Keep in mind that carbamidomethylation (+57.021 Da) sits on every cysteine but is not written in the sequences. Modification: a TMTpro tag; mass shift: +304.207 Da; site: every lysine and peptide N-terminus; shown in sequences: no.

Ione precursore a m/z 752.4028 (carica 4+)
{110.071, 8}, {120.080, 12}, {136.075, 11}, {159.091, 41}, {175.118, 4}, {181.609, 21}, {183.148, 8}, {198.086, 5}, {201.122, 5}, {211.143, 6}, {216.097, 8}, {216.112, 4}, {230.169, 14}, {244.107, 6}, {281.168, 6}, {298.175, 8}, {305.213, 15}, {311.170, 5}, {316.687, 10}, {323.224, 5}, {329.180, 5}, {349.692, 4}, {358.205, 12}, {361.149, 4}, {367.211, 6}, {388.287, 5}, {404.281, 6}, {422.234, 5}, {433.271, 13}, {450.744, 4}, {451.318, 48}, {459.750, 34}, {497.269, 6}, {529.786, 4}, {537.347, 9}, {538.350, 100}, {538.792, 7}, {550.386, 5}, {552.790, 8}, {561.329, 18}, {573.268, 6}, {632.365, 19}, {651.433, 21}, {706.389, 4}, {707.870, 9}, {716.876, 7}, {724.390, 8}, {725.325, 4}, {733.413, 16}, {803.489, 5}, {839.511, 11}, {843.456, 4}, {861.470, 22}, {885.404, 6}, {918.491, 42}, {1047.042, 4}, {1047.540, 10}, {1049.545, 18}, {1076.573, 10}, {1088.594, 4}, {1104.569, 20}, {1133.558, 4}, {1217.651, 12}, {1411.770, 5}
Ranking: {"QQATQGWINTYPLSSGMSTISK": "very high, 99%"}
PTMs: only the fixed ones; Theoretical neutral mass: 3005.5778 Da; Mass error: +1.4 ppm; Intensity explained: 64%; Backbone bonds with an ion: 13 of 21; Source protein: Phosphatidylinositol 4-kinase alpha (PI4KA, P42356); Location: 1446-1467; Taxon: Homo sapiens; Measured neutral mass: 3005.582 Da; Residues whose order the peaks leave open: N9-Y11, P12-M17, S18-T19
Fragment annotation: {"y1": 451.32, "y2": 538.35, "y3": 651.43, "y5": 839.51, "y11": 1411.77, "y11++": 706.39, "b1": 433.27, "b2": 561.33, "b3": 632.37, "b4": 733.41, "b5": 861.47, "b6": 918.49, "b7": 1104.57, "b8": 1217.65, "b5-H2O": 843.46, "a7": 1076.57, "int(PL-CO)": 183.15, "int(NT-H2O)": 198.09, "int(LS)": 201.12, "int(PL)": 211.14, "int(NT)": 216.10, "int(GW-CO)": 216.11, "int(GW)": 244.11, "int(PLS)": 298.18, "int(INT-H2O)": 311.17, "int(INT)": 329.18, "int(PLSSGM)": 573.27, "immonium Y": 136.08, "immonium W": 159.09, "whole tag": 305.21}

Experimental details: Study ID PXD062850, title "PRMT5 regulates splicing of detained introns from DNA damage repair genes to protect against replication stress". Sample from Homo sapiens. Sample conditions: material: Merkel cell carcinoma cells. Cleaved with trypsin. Instrument: Orbitrap Eclipse; fragmentation: HCD.